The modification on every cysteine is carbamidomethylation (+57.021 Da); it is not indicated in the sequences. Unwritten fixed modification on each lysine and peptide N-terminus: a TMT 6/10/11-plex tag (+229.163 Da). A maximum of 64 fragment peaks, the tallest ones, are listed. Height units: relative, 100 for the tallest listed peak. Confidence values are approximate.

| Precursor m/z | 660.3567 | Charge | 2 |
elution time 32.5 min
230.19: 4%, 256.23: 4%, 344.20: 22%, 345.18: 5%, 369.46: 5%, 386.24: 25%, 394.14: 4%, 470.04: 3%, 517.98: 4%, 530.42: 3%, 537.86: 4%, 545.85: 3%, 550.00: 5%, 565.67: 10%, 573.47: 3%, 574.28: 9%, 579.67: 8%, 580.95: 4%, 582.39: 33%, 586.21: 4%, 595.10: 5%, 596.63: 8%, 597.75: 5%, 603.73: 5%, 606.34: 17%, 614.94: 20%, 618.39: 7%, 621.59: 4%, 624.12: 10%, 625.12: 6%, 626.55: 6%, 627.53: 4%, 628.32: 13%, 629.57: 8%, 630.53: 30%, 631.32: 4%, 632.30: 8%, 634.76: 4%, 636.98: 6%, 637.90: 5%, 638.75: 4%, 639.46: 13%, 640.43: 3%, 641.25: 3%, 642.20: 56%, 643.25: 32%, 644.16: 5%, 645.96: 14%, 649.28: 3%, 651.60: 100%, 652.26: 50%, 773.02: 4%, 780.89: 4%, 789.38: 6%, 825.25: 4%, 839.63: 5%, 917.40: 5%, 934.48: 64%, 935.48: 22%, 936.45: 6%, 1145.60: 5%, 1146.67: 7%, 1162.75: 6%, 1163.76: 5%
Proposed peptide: RPISSCSQR
Certainty: probable
Also possible: none
Mods: only the fixed ones; Elemental formula: C50[13C]4H95N18[15N]O17S; Theoretical neutral mass: 1318.6979 Da; Intensity explained: 36%; Bonds covered: 3 of 8; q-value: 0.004; Protein's organism: Homo sapiens; Order not shown by the fragments: P2-I3, S4-Q8
Peak annotations:
230.19: 4% [unknown], 256.23: 4% [unknown], 344.20: 22% [unknown], 345.18: 5% [unknown], 369.46: 5% [unknown], 386.24: 25% [b1], 394.14: 4% [unknown], 470.04: 3% [unknown], 517.98: 4% [unknown], 530.42: 3% [unknown], 537.86: 4% [unknown], 545.85: 3% [unknown], 550.00: 5% [unknown], 565.67: 10% [unknown], 573.47: 3% [unknown], 574.28: 9% [unknown], 579.67: 8% [unknown], 580.95: 4% [unknown], 582.39: 33% [unknown], 586.21: 4% [unknown], 595.10: 5% [unknown], 596.63: 8% [b3], 597.75: 5% [unknown], 603.73: 5% [unknown], 606.34: 17% [unknown], 614.94: 20% [unknown], 618.39: 7% [unknown], 621.59: 4% [unknown], 624.12: 10% [unknown], 625.12: 6% [unknown], 626.55: 6% [unknown], 627.53: 4% [unknown], 628.32: 13% [unknown], 629.57: 8% [unknown], 630.53: 30% [unknown], 631.32: 4% [unknown], 632.30: 8% [unknown], 634.76: 4% [unknown], 636.98: 6% [unknown], 637.90: 5% [unknown], 638.75: 4% [unknown], 639.46: 13% [unknown], 640.43: 3% [unknown], 641.25: 3% [unknown], 642.20: 56% [unknown], 643.25: 32% [unknown], 644.16: 5% [unknown], 645.96: 14% [unknown], 649.28: 3% [unknown], 651.60: 100% [parent-H2O^2], 652.26: 50% [parent-NH3^2], 773.02: 4% [unknown], 780.89: 4% [unknown], 789.38: 6% [unknown], 825.25: 4% [unknown], 839.63: 5% [unknown], 917.40: 5% [y8-NH3], 934.48: 64% [y8], 935.48: 22% [y8 isotope], 936.45: 6% [unknown], 1145.60: 5% [b8], 1146.67: 7% [unknown], 1162.75: 6% [unknown], 1163.76: 5% [unknown]

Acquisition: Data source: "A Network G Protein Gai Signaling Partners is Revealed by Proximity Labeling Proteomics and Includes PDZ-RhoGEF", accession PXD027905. Sample source (organism): Homo sapiens. Proteolytic enzyme: trypsin. The instrument was Orbitrap Fusion, and the fragmentation method was CID. Expect fragment mass errors of up to 0.5 m/z.